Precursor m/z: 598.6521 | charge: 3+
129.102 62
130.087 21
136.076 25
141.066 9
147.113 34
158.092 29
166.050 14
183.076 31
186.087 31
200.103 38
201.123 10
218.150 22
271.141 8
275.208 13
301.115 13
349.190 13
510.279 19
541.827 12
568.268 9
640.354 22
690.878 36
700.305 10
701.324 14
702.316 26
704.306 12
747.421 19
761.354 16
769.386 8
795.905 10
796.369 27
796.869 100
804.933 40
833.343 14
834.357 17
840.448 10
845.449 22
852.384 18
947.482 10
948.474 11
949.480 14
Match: NADLTGDETSRLFVKK
Certainty: very likely, 90%
Monoisotopic mass: 1792.9319 Da; Share of listed intensity explained: 38%; Cleavages seen: 7 of 15; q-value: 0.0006; Protein's organism: Mus musculus
Peak labels: 129.102 -> y1-H2O, 804.933 -> y14++, 690.878 -> y12++, 147.113 -> y1, 186.087 -> b2, 158.092 -> a2, 640.354 -> y11++, 130.087 -> y1-NH3, 747.421 -> y13++, 301.115 -> b3, 275.208 -> y2, 840.448 -> y15++

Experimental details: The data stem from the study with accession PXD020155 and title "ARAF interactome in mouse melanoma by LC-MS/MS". The material is from Mus musculus. Sample conditions: strain: NRAS-mutated mouse melanoma cells; material: cultured melanoma cells; medium: HAM F-12 with 10% fetal bovine serum; extract: anti-ARAF immunoprecipitation, on-bead tryptic digest. The protease here was trypsin. Instrument: Q Exactive HF-X, HCD.